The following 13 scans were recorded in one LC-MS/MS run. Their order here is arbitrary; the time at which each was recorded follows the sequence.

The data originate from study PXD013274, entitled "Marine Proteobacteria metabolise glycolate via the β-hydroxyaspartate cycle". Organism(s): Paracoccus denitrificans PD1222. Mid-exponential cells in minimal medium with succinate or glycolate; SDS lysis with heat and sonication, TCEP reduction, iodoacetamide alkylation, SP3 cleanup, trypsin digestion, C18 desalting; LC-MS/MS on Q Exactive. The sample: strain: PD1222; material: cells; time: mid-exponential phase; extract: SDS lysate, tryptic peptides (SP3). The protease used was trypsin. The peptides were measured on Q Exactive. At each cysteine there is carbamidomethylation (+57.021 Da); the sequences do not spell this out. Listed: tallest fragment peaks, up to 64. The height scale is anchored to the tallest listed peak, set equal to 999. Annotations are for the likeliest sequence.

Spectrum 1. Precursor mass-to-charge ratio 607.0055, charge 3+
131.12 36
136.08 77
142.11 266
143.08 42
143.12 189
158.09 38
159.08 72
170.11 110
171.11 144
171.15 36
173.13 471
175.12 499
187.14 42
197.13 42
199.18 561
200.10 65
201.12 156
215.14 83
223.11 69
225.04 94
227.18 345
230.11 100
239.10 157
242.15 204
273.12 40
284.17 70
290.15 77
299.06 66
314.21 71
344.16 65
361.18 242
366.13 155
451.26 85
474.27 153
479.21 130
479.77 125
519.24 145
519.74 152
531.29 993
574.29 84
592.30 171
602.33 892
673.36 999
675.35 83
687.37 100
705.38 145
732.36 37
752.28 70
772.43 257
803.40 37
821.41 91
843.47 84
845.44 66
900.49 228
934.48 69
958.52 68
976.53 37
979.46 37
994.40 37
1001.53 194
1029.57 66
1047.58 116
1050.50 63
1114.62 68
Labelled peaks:
- 175.12: y1 +R
- 290.15: y2 +D
- 361.18: y3 +A
- 474.27: y4 +L
- 531.29: y5 +G
- 602.33: y6 +A
- 673.36: y7 +A
- 772.43: y8 +V
- 843.47: y9 +A
- 900.49: y10 +G
- 1001.53: y11 +T
- 1114.62: y12 +L
- 227.18: b2 +IL
- 314.21: b3 +S
- 592.30: b5 +YD
- 705.38: b6 +I
- 976.53: b9 +LTG
- 1047.58: b10 +A
- 158.09: y1-NH3
- 273.12: y2-NH3
- 344.16: y3-NH3
- 574.29: b5-H2O
- 687.37: b6-H2O
- 958.52: b9-H2O
- 1029.57: b10-H2O
- 199.18: a2
- 143.08: internal AA
- 143.12: internal AV-CO
- 159.08: internal TG
- 171.11: internal AV
- 173.13: internal LS-CO
- 187.14: internal LT-CO
- 197.13: internal LT-H2O
- 200.10: internal AAG
- 201.12: internal LS
- 215.14: internal LT
- 230.11: internal TGA
- 242.15: internal AVA
- 366.13: internal SYD
- 479.21: internal LSYD
- 136.08: imm. Y
Proposed sequence: ILSYDILTGAVAAGLADR (confidence 99%)
Elution time: 117.4 minutes

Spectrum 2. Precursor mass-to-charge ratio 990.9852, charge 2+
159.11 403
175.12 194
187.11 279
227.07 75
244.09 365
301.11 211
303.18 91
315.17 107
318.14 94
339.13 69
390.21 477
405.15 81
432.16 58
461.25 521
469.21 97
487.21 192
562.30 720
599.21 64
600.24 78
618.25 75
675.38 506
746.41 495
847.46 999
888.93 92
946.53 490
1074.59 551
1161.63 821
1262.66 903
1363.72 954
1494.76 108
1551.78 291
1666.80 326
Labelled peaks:
- 175.12: y1 +R
- 303.18: y2 +Q
- 390.21: y3 +S
- 461.25: y4 +A
- 562.30: y5 +T
- 675.38: y6 +L
- 746.41: y7 +A
- 847.46: y8 +T
- 946.53: y9 +V
- 1074.59: y10 +Q
- 1161.63: y11 +S
- 1262.66: y12 +T
- 1363.72: y13 +T
- 1494.76: y14 +M
- 1551.78: y15 +G
- 1666.80: y16 +D
- 187.11: b2 +SV
- 315.17: b3 +Q
- 487.21: b5 +DG
- 618.25: b6 +M
- 888.93: y17-H2O²⁺
- 469.21: b5-H2O
- 600.24: b6-H2O
- 159.11: a2
- 244.09: internal QD
- 301.11: internal QDG
- 405.15: internal DGMT
Proposed sequence: SVQDGMTTSQVTALTASQR (confidence 99%)
Elution time: 53.2 minutes

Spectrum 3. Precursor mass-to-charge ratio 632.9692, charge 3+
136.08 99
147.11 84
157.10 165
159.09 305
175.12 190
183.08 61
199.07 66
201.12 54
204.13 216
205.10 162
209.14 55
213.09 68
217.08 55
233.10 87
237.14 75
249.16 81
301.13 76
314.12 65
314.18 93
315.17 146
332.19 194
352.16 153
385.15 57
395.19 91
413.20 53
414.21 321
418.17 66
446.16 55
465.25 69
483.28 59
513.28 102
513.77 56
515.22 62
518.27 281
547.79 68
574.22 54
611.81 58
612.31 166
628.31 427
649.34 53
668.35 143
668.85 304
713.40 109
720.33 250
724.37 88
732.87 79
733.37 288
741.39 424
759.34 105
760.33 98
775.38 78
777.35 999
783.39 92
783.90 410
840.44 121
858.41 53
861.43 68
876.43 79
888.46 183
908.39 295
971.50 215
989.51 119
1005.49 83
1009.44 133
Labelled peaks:
- 147.11: y1 +K
- 204.13: y2 +G
- 332.19: y3 +Q
- 518.27: y4 +W
- 720.33: y6 +SD
- 777.35: y7 +G
- 908.39: y8 +M
- 1009.44: y9 +T
- 414.21: b3 +LYH
- 513.28: b4 +V
- 628.31: b5 +D
- 741.39: b6 +I
- 888.46: b7 +F
- 989.51: b8 +T
- 314.18: y3-H2O
- 759.34: y7-H2O
- 971.50: b8-H2O
- 249.16: a2
- 713.40: a6
- 205.10: internal TM-CO
- 209.14: internal HV-CO
- 233.10: internal TM
- 237.14: internal HV
- 301.13: internal YH
- 352.16: internal HVD
- 465.25: internal HVDI
- 515.22: internal YHVD
- 136.08: imm. Y
- 159.09: imm. W
Proposed sequence: LYHVDIFTMGSDWQGK (confidence 99%)
Elution time: 91.5 minutes

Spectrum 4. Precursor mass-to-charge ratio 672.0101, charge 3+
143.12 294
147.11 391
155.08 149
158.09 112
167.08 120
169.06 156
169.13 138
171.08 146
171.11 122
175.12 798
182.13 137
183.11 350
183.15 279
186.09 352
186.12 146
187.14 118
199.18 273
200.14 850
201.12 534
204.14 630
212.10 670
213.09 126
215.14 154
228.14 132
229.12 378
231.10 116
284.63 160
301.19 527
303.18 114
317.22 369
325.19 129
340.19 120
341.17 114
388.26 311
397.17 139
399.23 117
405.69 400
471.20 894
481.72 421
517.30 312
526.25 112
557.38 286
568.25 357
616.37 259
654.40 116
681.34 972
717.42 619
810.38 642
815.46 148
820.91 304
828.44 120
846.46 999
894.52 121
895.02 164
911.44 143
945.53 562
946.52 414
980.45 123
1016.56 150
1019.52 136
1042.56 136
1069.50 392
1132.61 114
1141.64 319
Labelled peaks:
- 147.11: y1 +K
- 204.14: y2 +G
- 317.22: y3 +L
- 388.26: y4 +A
- 517.30: y5 +E
- 616.37: y6 +V
- 717.42: y7 +T
- 846.46: y8 +E
- 945.53: y9 +V
- 1016.56: y10 +A
- 471.20: b4
- 568.25: b5 +P
- 284.63: b5²⁺
- 681.34: b6 +L
- 341.17: b6²⁺
- 810.38: b7 +E
- 405.69: b7²⁺
- 911.44: b8 +T
- 1069.50: b10 +SA
- 186.12: y2-H2O
- 828.44: y8-H2O
- 980.45: b9-H2O
- 526.25: b10-H2O²⁺
- 143.12: internal AV-CO
- 171.11: internal AV
- 183.11: internal TV-H2O
- 201.12: internal TV
- 213.09: internal ET-H2O
- 229.12: internal VE
- 231.10: internal ET
- 340.19: internal EPL
Proposed sequence: HGFEPLETSAVETVEALGK (confidence 99%)
Elution time: 98.0 minutes

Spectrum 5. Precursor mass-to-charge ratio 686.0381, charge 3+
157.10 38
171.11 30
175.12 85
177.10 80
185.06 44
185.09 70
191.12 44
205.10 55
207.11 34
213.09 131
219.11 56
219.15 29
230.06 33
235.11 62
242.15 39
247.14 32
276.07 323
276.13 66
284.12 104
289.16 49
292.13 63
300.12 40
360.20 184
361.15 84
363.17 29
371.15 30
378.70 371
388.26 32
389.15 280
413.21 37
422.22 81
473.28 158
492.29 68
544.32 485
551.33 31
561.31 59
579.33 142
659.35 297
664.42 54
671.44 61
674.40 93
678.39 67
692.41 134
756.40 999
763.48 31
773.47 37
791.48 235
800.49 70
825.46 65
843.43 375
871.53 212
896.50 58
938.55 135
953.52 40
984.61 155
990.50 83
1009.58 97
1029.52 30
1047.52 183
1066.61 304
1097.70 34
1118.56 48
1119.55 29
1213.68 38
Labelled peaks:
- 175.12: y1 +R
- 289.16: y2 +N
- 360.20: y3 +A
- 473.28: y4 +L
- 544.32: y5 +A
- 659.35: y6 +D
- 756.40: y7 +P
- 378.70: y7²⁺
- 843.43: y8 +S
- 422.22: y8²⁺
- 990.50: y9 +F
- 1047.52: y10 +G
- 1118.56: y11 +A
- 171.11: b2 +IG
- 242.15: b3 +A
- 492.29: b5 +IH
- 579.33: b6 +S
- 692.41: b7 +I
- 791.48: b8 +V
- 938.55: b9 +F
- 1009.58: b10 +A
- 1066.61: b11 +G
- 1213.68: b12 +F
- 413.21: y8-H2O²⁺
- 1029.52: y10-H2O
- 561.31: b6-H2O
- 674.40: b7-H2O
- 773.47: b8-H2O
- 551.33: a6
- 664.42: a7
- 763.48: a8
- 157.10: internal SP-CO
- 177.10: internal GF-CO
- 185.09: internal SP
- 191.12: internal FA-CO
- 205.10: internal GF
- 207.11: internal FS-CO
- 213.09: internal PD
- 219.11: internal FA
- 219.15: internal VF-CO
- 235.11: internal FS
- 247.14: internal VF
- 276.13: internal FAG
- 284.12: internal PDA
- 292.13: internal GFS
- 300.12: internal SPD
- 363.17: internal AGFS
- 371.15: internal SPDA
Proposed sequence: IGAIHSIVFAGFSPDALANR (confidence 99%)
Apparently also in the isolation window: CDIIAEGIIAAVK [z=2] - b2 276.07, y4 388.26, b3 389.15, y7 671.44, y8 800.49, y9 871.53, y10 984.61, y11 1097.70
Elution time: 98.8 minutes

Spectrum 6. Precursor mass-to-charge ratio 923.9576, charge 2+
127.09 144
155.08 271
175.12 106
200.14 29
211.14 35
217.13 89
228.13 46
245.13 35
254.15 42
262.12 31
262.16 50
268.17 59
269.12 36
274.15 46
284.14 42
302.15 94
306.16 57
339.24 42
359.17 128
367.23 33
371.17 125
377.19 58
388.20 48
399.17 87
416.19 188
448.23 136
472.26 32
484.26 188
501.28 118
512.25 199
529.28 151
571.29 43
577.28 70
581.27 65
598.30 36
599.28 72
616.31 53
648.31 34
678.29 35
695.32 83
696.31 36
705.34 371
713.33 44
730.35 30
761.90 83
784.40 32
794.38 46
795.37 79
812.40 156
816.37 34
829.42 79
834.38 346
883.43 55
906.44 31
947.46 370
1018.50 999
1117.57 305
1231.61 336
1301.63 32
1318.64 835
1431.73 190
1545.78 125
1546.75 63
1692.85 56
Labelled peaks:
- 175.12: y1 +R
- 306.16: y2 +M
- 377.19: y3 +A
- 448.23: y4 +A
- 577.28: y5 +E
- 648.31: y6 +A
- 705.34: y7 +G
- 834.38: y8 +E
- 947.46: y9 +L
- 1018.50: y10 +A
- 1117.57: y11 +V
- 1231.61: y12 +N
- 1318.64: y13 +S
- 1431.73: y14 +L
- 1545.78: y15 +N
- 1692.85: y16 +F
- 155.08: b2 +GP
- 302.15: b3 +F
- 416.19: b4 +N
- 529.28: b5 +L
- 616.31: b6 +S
- 730.35: b7 +N
- 829.42: b8 +V
- 816.37: y8-H2O
- 284.14: b3-H2O
- 399.17: b4-NH3
- 512.25: b5-NH3
- 598.30: b6-H2O
- 599.28: b6-NH3
- 812.40: b8-NH3
- 883.43: b9-NH3
- 127.09: a2
- 274.15: a3
- 388.20: a4
- 501.28: a5
- 200.14: internal NL-CO
- 217.13: internal PF-CO
- 228.13: internal NL
- 245.13: internal PF
- 262.12: internal FN
- 359.17: internal PFN
- 472.26: internal PFNL
Proposed sequence: GPFNLSNVALEGAEAAMR (confidence 99%)
Elution time: 106.8 minutes

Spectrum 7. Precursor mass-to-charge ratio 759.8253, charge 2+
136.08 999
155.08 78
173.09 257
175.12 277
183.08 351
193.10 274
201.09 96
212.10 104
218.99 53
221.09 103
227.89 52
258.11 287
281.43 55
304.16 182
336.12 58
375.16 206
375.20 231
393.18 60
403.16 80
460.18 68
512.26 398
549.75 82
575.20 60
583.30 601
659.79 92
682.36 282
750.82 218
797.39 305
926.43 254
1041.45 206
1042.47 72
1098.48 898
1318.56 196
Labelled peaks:
- 175.12: y1 +R
- 304.16: y2 +E
- 375.20: y3 +A
- 512.26: y4 +H
- 583.30: y5 +A
- 682.36: y6 +V
- 797.39: y7 +D
- 926.43: y8 +E
- 1041.45: y9 +D
- 1098.48: y10 +G
- 549.75: y10²⁺
- 1318.56: y12 +GY
- 659.79: y12²⁺
- 201.09: b2 +EA
- 258.11: b3 +G
- 183.08: b2-H2O
- 403.16: b4-H2O
- 460.18: b5-H2O
- 575.20: b6-H2O
- 173.09: a2
- 750.82: precursor-H2O²⁺
- 193.10: internal GY-CO
- 221.09: internal GY
- 336.12: internal YGD
- 136.08: imm. Y
Proposed sequence: EAGYGDEDVAHAER (confidence 99%)
Elution time: 17.6 minutes

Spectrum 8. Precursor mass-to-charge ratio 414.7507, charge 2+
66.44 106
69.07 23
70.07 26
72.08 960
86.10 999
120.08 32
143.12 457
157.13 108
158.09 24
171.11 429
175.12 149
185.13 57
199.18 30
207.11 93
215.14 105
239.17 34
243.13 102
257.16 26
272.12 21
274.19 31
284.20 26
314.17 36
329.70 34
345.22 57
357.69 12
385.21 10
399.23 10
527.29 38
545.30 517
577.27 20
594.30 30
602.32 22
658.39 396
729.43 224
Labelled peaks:
- 175.12: y1 +R
- 274.19: y2 +V
- 345.22: y3 +A
- 545.30: y5 +EA
- 658.39: y6 +I
- 329.70: y6²⁺
- 729.43: y7 +A
- 171.11: b2 +VA
- 284.20: b3 +I
- 158.09: y1-NH3
- 257.16: y2-NH3
- 399.23: y4-NH3
- 143.12: a2
- 157.13: internal AI-CO
- 185.13: internal AI
- 215.14: internal IE-CO
- 243.13: internal IE
- 272.12: internal EAA
- 314.17: internal AIE
- 385.21: internal AIEA
- 72.08: imm. V
- 86.10: imm. L/I
Proposed sequence: VAIEAAVR (confidence 99%)
Elution time: 30.7 minutes

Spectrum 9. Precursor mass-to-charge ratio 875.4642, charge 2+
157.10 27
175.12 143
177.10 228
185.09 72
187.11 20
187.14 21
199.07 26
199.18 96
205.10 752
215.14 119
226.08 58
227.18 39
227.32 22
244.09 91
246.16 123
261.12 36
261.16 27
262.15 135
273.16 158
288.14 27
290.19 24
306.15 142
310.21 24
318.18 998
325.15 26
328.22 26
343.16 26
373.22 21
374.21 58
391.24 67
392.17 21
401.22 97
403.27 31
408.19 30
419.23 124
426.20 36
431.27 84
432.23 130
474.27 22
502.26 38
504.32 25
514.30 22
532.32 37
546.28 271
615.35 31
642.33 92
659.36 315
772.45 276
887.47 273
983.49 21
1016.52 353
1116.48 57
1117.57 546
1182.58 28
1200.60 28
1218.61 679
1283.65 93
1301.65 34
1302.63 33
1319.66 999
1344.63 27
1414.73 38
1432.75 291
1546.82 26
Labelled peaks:
- 175.12: y1 +R
- 246.16: y2 +A
- 432.23: y3 +W
- 546.28: y4 +N
- 659.36: y5 +I
- 772.45: y6 +I
- 887.47: y7 +D
- 1016.52: y8 +E
- 1117.57: y9 +T
- 1218.61: y10 +T
- 1319.66: y11 +T
- 1432.75: y12 +L
- 205.10: b2 +GF
- 318.18: b3 +L
- 431.27: b4 +L
- 532.32: b5 +T
- 1200.60: y10-H2O
- 1302.63: y11-NH3
- 1414.73: y12-H2O
- 514.30: b5-H2O
- 615.35: b6-H2O
- 1301.65: b12-NH3
- 177.10: a2
- 290.19: a3
- 403.27: a4
- 504.32: a5
- 187.14: internal LT-CO
- 199.18: internal LL-CO
- 215.14: internal LT
- 227.18: internal LL
- 261.16: internal FL
- 310.21: internal LLT-H2O
- 328.22: internal LLT
Proposed sequence: GFLLTTTEDIINWAR (confidence 99%)
Elution time: 129.7 minutes

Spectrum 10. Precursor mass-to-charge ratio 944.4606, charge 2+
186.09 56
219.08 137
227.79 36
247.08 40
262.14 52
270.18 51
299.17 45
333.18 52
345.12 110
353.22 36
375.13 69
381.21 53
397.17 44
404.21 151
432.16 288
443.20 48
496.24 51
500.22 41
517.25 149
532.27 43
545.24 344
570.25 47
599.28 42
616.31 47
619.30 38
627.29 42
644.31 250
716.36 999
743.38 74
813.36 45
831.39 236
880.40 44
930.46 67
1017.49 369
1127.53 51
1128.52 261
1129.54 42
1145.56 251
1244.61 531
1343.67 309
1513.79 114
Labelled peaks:
- 262.14: y2 +DK
- 333.18: y3 +A
- 404.21: y4 +A
- 532.27: y6 +GA
- 619.30: y7 +S
- 716.36: y8 +P
- 831.39: y9 +D
- 930.46: y10 +V
- 1017.49: y11 +S
- 1145.56: y12 +Q
- 1244.61: y13 +V
- 1343.67: y14 +V
- 1513.79: y16 +GL
- 247.08: b2 +DM
- 375.13: b3 +Q
- 432.16: b4 +G
- 545.24: b5 +L
- 644.31: b6 +V
- 743.38: b7 +V
- 1127.53: y12-H2O
- 1128.52: y12-NH3
- 219.08: a2
- 517.25: a5
- 616.31: a6
- 186.09: internal QG
- 270.18: internal GLV
- 299.17: internal QGL
Proposed sequence: DMQGLVVQSVDPSGAAADK (confidence 99%)
Elution time: 67.8 minutes

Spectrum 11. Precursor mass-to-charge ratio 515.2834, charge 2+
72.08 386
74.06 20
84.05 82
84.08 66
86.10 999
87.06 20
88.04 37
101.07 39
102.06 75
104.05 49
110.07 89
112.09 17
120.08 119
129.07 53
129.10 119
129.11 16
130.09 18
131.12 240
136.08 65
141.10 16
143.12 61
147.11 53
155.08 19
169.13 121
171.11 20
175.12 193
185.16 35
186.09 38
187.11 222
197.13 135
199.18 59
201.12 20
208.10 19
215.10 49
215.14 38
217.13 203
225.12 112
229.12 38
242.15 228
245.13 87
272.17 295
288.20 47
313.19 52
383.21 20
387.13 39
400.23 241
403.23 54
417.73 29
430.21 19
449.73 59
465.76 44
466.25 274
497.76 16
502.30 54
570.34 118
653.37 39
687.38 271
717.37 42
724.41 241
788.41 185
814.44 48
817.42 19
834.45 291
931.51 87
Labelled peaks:
- 175.12: y1 +R
- 400.23: y4 +PGA
- 570.34: y6 +GL
- 717.37: y7 +M[Oxidation]
- 788.41: y8 +A
- 242.15: b2 +LQ
- 313.19: b3 +A
- 383.21: y4-NH3
- 653.37: y7-CH4SO
- 724.41: y8-CH4SO
- 225.12: b2-NH3
- 84.05: imm. Q-NH3
- 86.10: imm. L/I
- 101.07: imm. Q
- 104.05: imm. M
- 112.09: imm. R-NH3
Proposed sequence: LQAM[Oxidation]GLPGAR (confidence 90%)
Elution time: 46.8 minutes

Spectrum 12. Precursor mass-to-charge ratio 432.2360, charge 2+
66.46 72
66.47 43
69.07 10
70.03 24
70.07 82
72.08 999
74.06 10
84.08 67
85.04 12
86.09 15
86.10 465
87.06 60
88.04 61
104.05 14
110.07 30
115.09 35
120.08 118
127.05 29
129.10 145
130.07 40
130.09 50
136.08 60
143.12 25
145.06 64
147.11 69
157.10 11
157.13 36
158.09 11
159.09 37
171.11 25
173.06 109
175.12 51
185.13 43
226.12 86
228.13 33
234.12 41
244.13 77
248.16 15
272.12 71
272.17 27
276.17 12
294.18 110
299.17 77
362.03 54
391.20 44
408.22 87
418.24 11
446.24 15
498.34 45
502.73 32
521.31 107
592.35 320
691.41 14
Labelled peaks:
- 147.11: y1 +K
- 294.18: y2 +F
- 408.22: y3 +N
- 521.31: y4 +L
- 592.35: y5 +A
- 691.41: y6 +V
- 173.06: b2 +DG
- 272.12: b3 +V
- 129.10: y1-H2O
- 130.09: y1-NH3
- 276.17: y2-H2O
- 391.20: y3-NH3
- 88.04: a1
- 145.06: a2
- 244.13: a3
- 143.12: internal VA-CO
- 157.10: internal GV
- 157.13: internal AL-CO
- 171.11: internal VA
- 185.13: internal AL
- 228.13: internal LN
- 299.17: internal ALN
- 446.24: internal ALNF
- 72.08: imm. V
- 84.08: imm. K-NH3
- 86.10: imm. L/I
- 87.06: imm. N
- 120.08: imm. F
Proposed sequence: DGVALNFK (confidence 99%)
Elution time: 49.9 minutes

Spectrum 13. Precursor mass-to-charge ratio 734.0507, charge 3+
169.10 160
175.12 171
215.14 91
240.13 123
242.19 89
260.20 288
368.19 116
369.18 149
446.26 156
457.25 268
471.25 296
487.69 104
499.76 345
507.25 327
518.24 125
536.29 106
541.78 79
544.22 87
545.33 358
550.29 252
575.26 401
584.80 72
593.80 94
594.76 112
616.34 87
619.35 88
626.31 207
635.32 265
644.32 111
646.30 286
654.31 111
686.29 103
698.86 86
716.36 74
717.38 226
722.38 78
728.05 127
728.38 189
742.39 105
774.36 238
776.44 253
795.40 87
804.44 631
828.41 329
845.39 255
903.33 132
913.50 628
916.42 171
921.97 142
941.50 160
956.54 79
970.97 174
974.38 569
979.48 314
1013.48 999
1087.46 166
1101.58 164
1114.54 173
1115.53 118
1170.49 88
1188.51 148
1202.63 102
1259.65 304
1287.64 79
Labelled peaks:
- 260.20: y2 +IK
- 446.26: y4 +GE
- 545.33: y5 +V
- 717.38: y7 +GD
- 913.50: y9 +PV
- 457.25: y9²⁺
- 1101.58: y11 +ST
- 1202.63: y12 +T
- 1259.65: y13 +G
- 698.86: y14²⁺ +H
- 619.35: b5
- 804.44: b7 +NA
- 941.50: b8 +H
- 471.25: b8²⁺
- 499.76: b9²⁺ +G
- 550.29: b10²⁺ +T
- 593.80: b11²⁺ +S
- 1287.64: b12 +T
- 644.32: b12²⁺
- 742.39: b14²⁺ +PV
- 828.41: b16²⁺ +GD
- 970.97: b19²⁺ +VGE
- 242.19: y2-H2O
- 584.80: b11-H2O²⁺
- 635.32: b12-H2O²⁺
- 776.44: a7
- 728.05: precursor-H2O³⁺
- 728.38: precursor-NH3³⁺
- 369.18: internal PVGD
Proposed sequence: RISYVNAHGTSTPVGDVGEIK (confidence 99%)
Apparently also in the isolation window: GFDHSAACGAITPAAQAGPMDR [z=3] - y1 175.12, y4 518.24, b5 544.22, y5 575.26, y6 646.30, b7 686.29, y7 774.36, y8 845.39, b10 974.38, y10 1013.48, b11 1087.46, b12 1188.51
Elution time: 44.4 minutes